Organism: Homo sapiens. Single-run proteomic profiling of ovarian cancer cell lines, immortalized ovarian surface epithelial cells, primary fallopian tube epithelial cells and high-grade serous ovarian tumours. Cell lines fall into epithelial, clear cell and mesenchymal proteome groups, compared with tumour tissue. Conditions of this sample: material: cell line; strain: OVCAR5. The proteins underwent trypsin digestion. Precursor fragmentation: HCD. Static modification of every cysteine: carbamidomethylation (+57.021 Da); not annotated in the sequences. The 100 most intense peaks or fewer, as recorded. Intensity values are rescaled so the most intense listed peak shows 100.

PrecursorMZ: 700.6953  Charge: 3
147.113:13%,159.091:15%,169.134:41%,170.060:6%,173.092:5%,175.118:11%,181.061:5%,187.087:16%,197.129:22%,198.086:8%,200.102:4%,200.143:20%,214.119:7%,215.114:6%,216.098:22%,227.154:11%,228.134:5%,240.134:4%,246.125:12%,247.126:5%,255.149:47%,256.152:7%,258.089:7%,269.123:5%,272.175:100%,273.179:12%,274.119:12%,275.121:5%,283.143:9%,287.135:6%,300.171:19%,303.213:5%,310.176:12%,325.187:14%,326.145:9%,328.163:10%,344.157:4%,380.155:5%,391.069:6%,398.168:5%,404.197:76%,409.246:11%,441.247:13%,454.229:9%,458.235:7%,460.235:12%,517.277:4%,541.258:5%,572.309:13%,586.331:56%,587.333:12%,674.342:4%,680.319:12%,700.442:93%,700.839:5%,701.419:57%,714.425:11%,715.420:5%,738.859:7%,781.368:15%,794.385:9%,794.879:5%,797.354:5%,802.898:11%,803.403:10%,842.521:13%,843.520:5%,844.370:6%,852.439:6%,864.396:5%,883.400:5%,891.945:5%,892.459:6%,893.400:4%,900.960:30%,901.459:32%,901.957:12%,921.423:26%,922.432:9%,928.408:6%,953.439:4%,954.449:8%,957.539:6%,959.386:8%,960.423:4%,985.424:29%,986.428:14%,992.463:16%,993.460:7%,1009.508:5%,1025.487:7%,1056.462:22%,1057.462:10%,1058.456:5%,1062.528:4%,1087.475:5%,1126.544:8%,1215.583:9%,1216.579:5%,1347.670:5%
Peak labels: {"147.113": "y1 +K", "303.213": "y2 +R", "586.331": "y5 +PGE", "714.425": "y6 +K", "842.521": "y7 +K", "957.539": "y8 +D", "1347.670": "y12", "674.342": "y12++", "738.859": "y13++ +E", "802.898": "y14++ +Q", "852.439": "y15++ +V", "900.960": "y16++ +P", "300.171": "b2 +WL", "794.385": "y14-NH3++", "891.945": "y16-H2O++", "892.459": "y16-NH3++", "272.175": "a2", "325.187": "PVQ internal", "454.229": "PVQE internal", "541.258": "PVQES internal", "159.091": "imm(W)", "273.179": "a2 isotope", "587.333": "y5 isotope", "794.879": "y14-NH3++ isotope", "803.403": "y14++ isotope", "843.520": "y7 isotope", "901.459": "y16++ isotope", "901.957": "y16++ 2nd isotope"}
Rank 1: WLPVQESSTDDKKPGERK (near certain)
Molecular formula: C91H146N26O31
Calculated monoisotopic mass: 2099.0647 Da
Backbone bonds with an ion: 11 of 17
Species: Homo sapiens
Observed mass: 2099.064 Da
Order not fixed by the main ion series: W1-L2, S7-D10, P14-E16